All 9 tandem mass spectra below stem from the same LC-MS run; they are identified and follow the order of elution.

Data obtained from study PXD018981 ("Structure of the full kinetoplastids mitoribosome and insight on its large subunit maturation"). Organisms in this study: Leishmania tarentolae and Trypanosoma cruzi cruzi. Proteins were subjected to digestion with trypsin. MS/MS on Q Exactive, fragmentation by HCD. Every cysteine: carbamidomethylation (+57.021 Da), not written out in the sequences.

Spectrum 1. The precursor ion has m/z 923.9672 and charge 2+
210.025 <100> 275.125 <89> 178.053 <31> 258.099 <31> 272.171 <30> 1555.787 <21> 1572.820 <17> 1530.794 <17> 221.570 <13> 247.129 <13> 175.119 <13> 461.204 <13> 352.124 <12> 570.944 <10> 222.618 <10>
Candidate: HHWAVSMTGVQGQRPR
Estimated confidence: highly likely
PTMs: none; Explained intensity: 43%; Bond coverage: 4 of 15; From protein: 30s ribosomal protein S17-like protein (LtaPh_3538600, A0A640KTH7); Protein positions: 57-72; Observed mass: 1845.920 Da
Peaks accounted for:
  175.12 y1
  272.17 y2
  275.13 b2
  461.20 b3
  1555.79 y14-NH3
  247.13 a2

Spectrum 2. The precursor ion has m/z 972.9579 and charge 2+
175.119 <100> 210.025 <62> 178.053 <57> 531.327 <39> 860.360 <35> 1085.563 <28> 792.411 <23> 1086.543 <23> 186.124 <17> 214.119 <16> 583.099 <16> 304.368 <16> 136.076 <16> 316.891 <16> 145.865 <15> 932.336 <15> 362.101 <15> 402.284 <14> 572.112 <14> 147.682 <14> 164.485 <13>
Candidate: MDDVRAGDIYYDEVKR
Estimated confidence: highly likely
PTMs: none; Explained intensity: 48%; Bond coverage: 5 of 15; From protein: Pentacotripeptide-repeat region of PRORP domain-containing protein (LtaPh_2904451, A0A640KL19); Protein positions: 462-477; Observed mass: 1943.901 Da
Peaks accounted for:
  175.12 y1
  402.28 y3
  531.33 y4
  1085.56 y8
  792.41 y13++
  362.10 b3
  860.36 b8
  136.08 immonium Y

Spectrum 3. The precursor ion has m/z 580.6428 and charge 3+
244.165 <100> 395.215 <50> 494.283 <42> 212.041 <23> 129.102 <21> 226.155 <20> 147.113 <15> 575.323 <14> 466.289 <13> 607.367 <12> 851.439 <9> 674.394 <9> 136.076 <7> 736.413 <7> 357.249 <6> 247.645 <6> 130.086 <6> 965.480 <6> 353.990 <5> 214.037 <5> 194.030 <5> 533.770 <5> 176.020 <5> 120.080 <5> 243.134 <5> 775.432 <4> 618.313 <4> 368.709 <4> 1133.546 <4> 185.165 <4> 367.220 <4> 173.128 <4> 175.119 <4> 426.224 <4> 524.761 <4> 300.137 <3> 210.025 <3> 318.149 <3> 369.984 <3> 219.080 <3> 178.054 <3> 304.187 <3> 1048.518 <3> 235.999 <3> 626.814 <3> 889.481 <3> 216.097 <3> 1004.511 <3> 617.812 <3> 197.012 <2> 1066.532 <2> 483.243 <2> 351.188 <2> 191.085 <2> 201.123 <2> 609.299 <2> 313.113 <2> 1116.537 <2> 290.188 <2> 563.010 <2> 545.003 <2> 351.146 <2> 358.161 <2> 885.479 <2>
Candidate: RTHVLEDNTVSMIPK
Estimated confidence: almost certain
PTMs: none; Explained intensity: 82%; Bond coverage: 12 of 14; From protein: Uncharacterized protein (LtaPh_1507700, A0A640KDV4); Protein positions: 71-85; Observed mass: 1738.907 Da
Peaks accounted for:
  147.11 y1
  244.17 y2
  357.25 y3
  575.32 y5
  674.39 y6
  775.43 y7
  889.48 y8
  1004.51 y9
  1133.55 y10
  395.22 b3
  494.28 b4
  247.65 b4++
  607.37 b5
  304.19 b5++
  736.41 b6
  368.71 b6++
  851.44 b7
  426.22 b7++
  965.48 b8
  483.24 b8++
  1066.53 b9
  533.77 b9++
  626.81 b11++
  129.10 y1-H2O
  130.09 y1-NH3
  226.16 y2-H2O
  1116.54 y10-NH3
  1048.52 b9-H2O
  524.76 b9-H2O++
  617.81 b11-H2O++
  618.31 b11-NH3++
  367.22 a3
  466.29 a4
  173.13 internal-TV-CO
  191.09 internal-SM-CO
  201.12 internal-TV
  216.10 internal-NT
  219.08 internal-SM
  243.13 internal-LE
  300.14 internal-VSM-H2O
  318.15 internal-VSM
  358.16 internal-LED

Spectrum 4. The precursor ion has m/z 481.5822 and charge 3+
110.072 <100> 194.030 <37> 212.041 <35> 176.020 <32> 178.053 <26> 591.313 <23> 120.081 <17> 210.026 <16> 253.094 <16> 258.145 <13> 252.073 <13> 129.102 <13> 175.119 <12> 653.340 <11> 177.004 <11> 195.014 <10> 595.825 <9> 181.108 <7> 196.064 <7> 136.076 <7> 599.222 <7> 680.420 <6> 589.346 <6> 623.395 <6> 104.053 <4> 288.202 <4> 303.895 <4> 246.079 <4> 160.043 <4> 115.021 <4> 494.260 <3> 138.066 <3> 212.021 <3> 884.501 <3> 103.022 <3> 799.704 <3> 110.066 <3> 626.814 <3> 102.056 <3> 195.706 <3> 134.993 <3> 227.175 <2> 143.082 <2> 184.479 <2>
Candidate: HDASMGFGPVRLR
Estimated confidence: highly likely
PTMs: none; Explained intensity: 39%; Bond coverage: 5 of 12; From protein: Uncharacterized protein (LtaPh_2710600, A0A640KKI3); Protein positions: 163-175; Observed mass: 1441.725 Da
Peaks accounted for:
  175.12 y1
  288.20 y2
  595.83 y11++
  653.34 y12++
  253.09 b2
  599.22 b6
  623.40 y5-NH3
  680.42 y6-NH3
  884.50 y8-NH3
  104.05 immonium M
  110.07 immonium H
  120.08 immonium F

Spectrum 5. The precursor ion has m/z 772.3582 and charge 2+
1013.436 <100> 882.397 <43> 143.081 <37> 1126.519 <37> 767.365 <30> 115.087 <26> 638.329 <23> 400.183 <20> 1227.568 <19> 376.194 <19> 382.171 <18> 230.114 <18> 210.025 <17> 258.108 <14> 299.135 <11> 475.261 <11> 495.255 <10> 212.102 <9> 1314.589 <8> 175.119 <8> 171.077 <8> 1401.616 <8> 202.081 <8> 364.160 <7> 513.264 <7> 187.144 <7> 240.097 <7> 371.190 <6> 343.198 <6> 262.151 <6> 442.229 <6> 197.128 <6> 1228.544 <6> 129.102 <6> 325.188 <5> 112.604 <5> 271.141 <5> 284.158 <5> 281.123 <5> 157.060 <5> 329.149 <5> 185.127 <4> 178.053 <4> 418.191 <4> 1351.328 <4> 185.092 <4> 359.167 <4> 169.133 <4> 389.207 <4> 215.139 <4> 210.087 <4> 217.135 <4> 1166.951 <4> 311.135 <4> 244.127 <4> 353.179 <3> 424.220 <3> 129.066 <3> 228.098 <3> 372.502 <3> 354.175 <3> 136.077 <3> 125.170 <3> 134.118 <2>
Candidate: AASSTIMDEYVNSR
Estimated confidence: almost certain
PTMs: none; Explained intensity: 69%; Bond coverage: 12 of 13; From protein: Uncharacterized protein (LtaPh_3634500, A0A640KUI5); Protein positions: 129-142; Observed mass: 1542.702 Da
Peaks accounted for:
  175.12 y1
  262.15 y2
  376.19 y3
  475.26 y4
  638.33 y5
  767.37 y6
  882.40 y7
  1013.44 y8
  1126.52 y9
  1227.57 y10
  1314.59 y11
  1401.62 y12
  143.08 b2
  230.11 b3
  418.19 b5
  359.17 y3-NH3
  212.10 b3-H2O
  299.14 b4-H2O
  400.18 b5-H2O
  513.26 b6-H2O
  115.09 a2
  187.14 internal-TI-CO
  197.13 internal-TI-H2O
  202.08 internal-NS
  215.14 internal-TI
  136.08 immonium Y

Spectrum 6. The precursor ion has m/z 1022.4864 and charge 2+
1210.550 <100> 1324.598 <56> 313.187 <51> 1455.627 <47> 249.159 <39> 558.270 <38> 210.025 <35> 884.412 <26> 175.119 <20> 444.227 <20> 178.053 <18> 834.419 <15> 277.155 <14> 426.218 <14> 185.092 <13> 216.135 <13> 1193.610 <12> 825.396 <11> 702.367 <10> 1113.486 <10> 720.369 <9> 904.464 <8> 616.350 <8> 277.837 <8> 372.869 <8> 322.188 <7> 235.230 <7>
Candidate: LYPSKMNPSSNEMGSVFR
Estimated confidence: highly likely
PTMs: none; Explained intensity: 81%; Bond coverage: 8 of 17; From protein: Uncharacterized protein (LtaPh_2214500, A0A640KHV4); Protein positions: 410-427; Observed mass: 2042.958 Da
Peaks accounted for:
  175.12 y1
  322.19 y2
  825.40 y7
  1113.49 y10
  1210.55 y11
  1324.60 y12
  1455.63 y13
  884.41 y16++
  277.16 b2
  720.37 b6
  834.42 b7
  702.37 b6-H2O
  249.16 a2
  185.09 internal-PS
  216.14 internal-SK
  313.19 internal-PSK
  444.23 internal-PSKM
  558.27 internal-PSKMN

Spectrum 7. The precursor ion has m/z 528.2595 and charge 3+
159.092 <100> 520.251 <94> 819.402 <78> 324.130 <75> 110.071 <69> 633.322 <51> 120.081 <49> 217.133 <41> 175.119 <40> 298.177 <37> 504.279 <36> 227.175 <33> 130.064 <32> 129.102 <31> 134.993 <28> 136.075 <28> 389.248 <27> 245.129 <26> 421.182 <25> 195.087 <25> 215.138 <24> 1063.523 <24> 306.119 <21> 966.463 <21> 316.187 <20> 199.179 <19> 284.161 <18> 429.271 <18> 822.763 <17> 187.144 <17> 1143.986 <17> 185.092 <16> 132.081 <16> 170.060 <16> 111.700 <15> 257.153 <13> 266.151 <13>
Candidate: HGEPVPFWEDLTR
Estimated confidence: almost certain
PTMs: none; Explained intensity: 69%; Bond coverage: 10 of 12; From protein: Uncharacterized protein (LtaPh_3538400, A0A640KV72); Protein positions: 79-91; Observed mass: 1581.757 Da
Peaks accounted for:
  175.12 y1
  389.25 y3
  504.28 y4
  633.32 y5
  819.40 y6
  966.46 y7
  1063.52 y8
  195.09 b2
  324.13 b3
  421.18 b4
  520.25 b5
  306.12 b3-H2O
  187.14 internal-LT-CO
  215.14 internal-LT
  217.13 internal-PF-CO
  245.13 internal-PF
  110.07 immonium H
  120.08 immonium F
  159.09 immonium W

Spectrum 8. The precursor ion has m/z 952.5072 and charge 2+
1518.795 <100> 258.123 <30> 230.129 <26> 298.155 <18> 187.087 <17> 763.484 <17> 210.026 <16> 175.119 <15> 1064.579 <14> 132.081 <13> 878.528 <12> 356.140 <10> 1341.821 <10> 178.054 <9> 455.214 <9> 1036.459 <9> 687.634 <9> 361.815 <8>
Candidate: AWKPEEVWDKALLYR
Estimated confidence: highly likely
PTMs: none; Explained intensity: 62%; Bond coverage: 5 of 14; From protein: Mitochondrial RNA binding complex 1 subunit (LtaPh_3327400, A0A640KWS6); Protein positions: 303-317; Observed mass: 1903.000 Da
Peaks accounted for:
  175.12 y1
  763.48 y6
  1064.58 y8
  1518.80 y12
  258.12 b2
  230.13 a2
  455.21 internal-PEEV

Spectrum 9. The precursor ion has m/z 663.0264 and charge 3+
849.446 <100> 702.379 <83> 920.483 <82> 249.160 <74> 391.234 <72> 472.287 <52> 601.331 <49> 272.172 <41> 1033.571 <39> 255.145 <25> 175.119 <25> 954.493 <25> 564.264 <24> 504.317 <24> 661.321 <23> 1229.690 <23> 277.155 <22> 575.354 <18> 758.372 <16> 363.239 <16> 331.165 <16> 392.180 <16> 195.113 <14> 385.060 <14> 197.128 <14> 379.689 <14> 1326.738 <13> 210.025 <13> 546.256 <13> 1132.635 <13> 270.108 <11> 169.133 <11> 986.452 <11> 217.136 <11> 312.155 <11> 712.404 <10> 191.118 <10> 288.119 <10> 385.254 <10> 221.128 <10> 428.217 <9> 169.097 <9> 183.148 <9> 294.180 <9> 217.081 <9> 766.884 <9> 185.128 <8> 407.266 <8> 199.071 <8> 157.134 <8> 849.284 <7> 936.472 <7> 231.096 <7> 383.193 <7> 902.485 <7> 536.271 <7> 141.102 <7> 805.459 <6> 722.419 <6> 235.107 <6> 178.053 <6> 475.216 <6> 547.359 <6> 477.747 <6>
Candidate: YLDTAPPPVIAFTESLPR
Estimated confidence: almost certain
PTMs: none; Explained intensity: 83%; Bond coverage: 15 of 17; From protein: Uncharacterized protein (LtaPh_0304900, A0A640KCT2); Protein positions: 460-477; Observed mass: 1986.057 Da
Peaks accounted for:
  175.12 y1
  272.17 y2
  385.25 y3
  472.29 y4
  601.33 y5
  702.38 y6
  849.45 y7
  920.48 y8
  1033.57 y9
  1132.64 y10
  1229.69 y11
  1326.74 y12
  712.40 y13++
  277.16 b2
  392.18 b3
  564.26 b5
  661.32 b6
  758.37 b7
  954.49 b9
  255.15 y2-NH3
  475.22 b4-H2O
  546.26 b5-H2O
  249.16 a2
  536.27 a5
  141.10 internal-AP-CO
  157.13 internal-IA-CO
  169.10 internal-AP
  169.13 internal-PV-CO
  185.13 internal-IA
  195.11 internal-PP
  197.13 internal-PV
  199.07 internal-DT-H2O
  217.08 internal-DT
  231.10 internal-TE
  270.11 internal-DTA-H2O
  288.12 internal-DTA
  294.18 internal-PPV
  391.23 internal-PPPV
  407.27 internal-PPVI
  504.32 internal-PPPVI
  575.35 internal-PPPVIA